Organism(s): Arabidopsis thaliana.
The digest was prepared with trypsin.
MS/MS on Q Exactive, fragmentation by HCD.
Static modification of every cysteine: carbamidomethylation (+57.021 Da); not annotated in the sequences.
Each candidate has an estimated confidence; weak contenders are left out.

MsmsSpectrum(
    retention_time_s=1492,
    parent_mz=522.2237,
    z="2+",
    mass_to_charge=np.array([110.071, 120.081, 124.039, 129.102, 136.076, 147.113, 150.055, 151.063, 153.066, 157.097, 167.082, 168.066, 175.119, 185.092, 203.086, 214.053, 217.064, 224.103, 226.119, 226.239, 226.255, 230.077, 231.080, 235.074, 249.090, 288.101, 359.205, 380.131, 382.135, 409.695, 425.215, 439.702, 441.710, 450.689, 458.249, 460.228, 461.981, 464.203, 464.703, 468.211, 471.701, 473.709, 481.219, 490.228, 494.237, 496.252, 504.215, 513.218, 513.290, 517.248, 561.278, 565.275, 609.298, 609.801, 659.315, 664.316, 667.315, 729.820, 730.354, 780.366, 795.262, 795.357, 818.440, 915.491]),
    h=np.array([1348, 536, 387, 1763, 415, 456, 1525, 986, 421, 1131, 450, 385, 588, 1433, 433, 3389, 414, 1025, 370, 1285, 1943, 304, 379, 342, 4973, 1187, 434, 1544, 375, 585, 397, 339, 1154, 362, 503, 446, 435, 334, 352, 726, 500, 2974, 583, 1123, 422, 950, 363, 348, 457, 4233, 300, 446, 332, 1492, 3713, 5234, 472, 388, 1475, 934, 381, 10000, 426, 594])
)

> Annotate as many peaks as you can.
175.119: y1
460.228: y4
517.248: y5
664.316: y6
795.357: y7
471.701: y8^2
249.090: b2
380.131: b3
439.702: y8-CH4SO^2
185.092: b2-CH4SO
231.080: b2-H2O
490.228: precursor-CH4SO^2
513.218: precursor-H2O^2
120.081: imm(F)

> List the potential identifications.
- TM(+15.99)MFGGNNR - secure

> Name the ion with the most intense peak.
The ion at m/z 795.357 is y7, corresponding to the last 7 residues (MFGGNNR), charge 1+.

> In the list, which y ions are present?
y1, y4, y5, y6, y7 and y8.

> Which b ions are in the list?
b2 and b3.

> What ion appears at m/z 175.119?
The ion at m/z 175.119 is y1, corresponding to the last residue (R), charge 1+.